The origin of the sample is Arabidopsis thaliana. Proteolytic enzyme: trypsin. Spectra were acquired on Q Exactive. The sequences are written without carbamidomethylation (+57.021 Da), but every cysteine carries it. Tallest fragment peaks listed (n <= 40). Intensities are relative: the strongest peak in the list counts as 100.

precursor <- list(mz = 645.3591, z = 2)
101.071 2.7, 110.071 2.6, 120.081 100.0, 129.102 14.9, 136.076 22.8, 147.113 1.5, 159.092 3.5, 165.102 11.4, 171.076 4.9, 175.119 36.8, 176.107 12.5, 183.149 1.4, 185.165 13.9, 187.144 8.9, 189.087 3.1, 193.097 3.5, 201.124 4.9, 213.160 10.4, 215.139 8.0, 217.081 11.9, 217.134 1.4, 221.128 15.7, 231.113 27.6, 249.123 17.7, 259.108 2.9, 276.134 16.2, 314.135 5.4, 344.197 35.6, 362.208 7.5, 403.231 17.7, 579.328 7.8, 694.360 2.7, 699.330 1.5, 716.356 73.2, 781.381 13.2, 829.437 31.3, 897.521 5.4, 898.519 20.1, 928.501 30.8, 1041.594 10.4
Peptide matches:
#1 FTIVLPTDVER, almost certain
Modified residues: none
Monoisotopic mass: 1288.7027 Da
Backbone bonds with an ion: 6 of 10
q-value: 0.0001
Neutral mass: 1288.704 Da
Interpreted peaks:
* 120.081 = imm. F
* 175.119 = y1
* 185.165 = internal IV-CO
* 187.144 = internal TI-CO
* 189.087 = internal TD-CO
* 213.160 = internal IV
* 215.139 = internal TI
* 217.081 = internal TD
* 221.128 = a2
* 231.113 = b2-H2O
* 249.123 = b2
* 314.135 = internal PTD
* 344.197 = b3-H2O
* 362.208 = b3
* 403.231 = y3
* 699.330 = y6-NH3
* 716.356 = y6
* 829.437 = y7
* 928.501 = y8
* 1041.594 = y9